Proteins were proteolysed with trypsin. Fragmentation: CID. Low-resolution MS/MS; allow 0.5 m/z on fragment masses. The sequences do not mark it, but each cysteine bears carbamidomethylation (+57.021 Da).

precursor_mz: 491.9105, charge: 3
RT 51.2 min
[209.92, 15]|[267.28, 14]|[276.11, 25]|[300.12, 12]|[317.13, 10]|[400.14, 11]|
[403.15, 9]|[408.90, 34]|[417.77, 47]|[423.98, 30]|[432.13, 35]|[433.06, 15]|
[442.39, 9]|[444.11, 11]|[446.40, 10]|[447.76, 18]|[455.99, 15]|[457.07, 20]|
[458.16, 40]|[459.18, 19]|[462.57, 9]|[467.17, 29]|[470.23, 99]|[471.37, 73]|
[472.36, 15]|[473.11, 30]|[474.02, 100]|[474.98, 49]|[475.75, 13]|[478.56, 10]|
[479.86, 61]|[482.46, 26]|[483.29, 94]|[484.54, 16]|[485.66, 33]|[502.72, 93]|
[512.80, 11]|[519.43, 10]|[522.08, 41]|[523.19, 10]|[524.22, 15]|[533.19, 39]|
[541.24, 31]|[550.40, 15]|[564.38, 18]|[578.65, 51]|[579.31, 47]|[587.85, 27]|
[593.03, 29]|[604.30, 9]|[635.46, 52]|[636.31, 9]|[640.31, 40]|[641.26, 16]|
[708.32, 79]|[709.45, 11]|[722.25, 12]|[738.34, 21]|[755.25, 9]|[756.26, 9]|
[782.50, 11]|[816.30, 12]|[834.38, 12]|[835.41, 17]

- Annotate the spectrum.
  y3: 317.13
y4: 432.13
y5: 533.19
y5²⁺: 267.28
y6: 604.30
y8: 834.38
y8²⁺: 417.77
y9²⁺: 467.17
y10²⁺: 502.72
y12²⁺: 587.85
b3: 300.12
b5: 470.23
b6: 541.24
b7: 640.31
b8: 755.25
b11²⁺: 522.08
b12²⁺: 579.31
b11-H2O²⁺: 512.80
b7 M+1: 641.26

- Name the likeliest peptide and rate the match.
  ADIGIAVDDATDAAR
ID confidence: high

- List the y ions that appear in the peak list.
  y3, y4, y5, y6, y8, y9, y10 and y12.

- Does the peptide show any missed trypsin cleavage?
  Zero missed sites.

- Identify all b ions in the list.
  b3, b5, b6, b7, b8, b11 and b12.